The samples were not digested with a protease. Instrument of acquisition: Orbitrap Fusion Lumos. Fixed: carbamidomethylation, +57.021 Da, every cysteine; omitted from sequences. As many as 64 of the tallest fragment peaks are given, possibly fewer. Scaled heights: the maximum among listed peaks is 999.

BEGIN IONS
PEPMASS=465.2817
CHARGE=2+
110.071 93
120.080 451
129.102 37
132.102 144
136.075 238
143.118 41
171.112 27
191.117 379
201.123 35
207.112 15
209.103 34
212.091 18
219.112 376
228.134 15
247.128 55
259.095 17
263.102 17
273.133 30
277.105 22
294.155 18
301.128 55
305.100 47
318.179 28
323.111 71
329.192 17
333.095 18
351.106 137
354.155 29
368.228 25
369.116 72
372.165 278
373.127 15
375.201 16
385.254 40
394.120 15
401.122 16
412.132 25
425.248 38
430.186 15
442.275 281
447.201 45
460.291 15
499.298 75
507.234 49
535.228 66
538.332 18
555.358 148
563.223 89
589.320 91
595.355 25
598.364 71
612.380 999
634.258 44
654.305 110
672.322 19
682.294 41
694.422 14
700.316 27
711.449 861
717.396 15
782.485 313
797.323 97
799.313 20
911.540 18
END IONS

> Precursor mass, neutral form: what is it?
(m/z − 1.00728) × 2 = 928.549 Da.

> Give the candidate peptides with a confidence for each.
FAVGLGPRL, 99%

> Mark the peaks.
* 132.102 = y1
* 385.254 = y3
* 442.275 = y4
* 555.358 = y5
* 612.380 = y6
* 711.449 = y7
* 782.485 = y8
* 219.112 = b2
* 318.179 = b3
* 375.201 = b4
* 368.228 = y3-17
* 425.248 = y4-17
* 538.332 = y5-17
* 595.355 = y6-17
* 694.422 = y7-17
* 191.117 = a2
* 143.118 = internal AV-28
* 171.112 = internal AV
* 228.134 = internal AVG
* 120.080 = imm(F)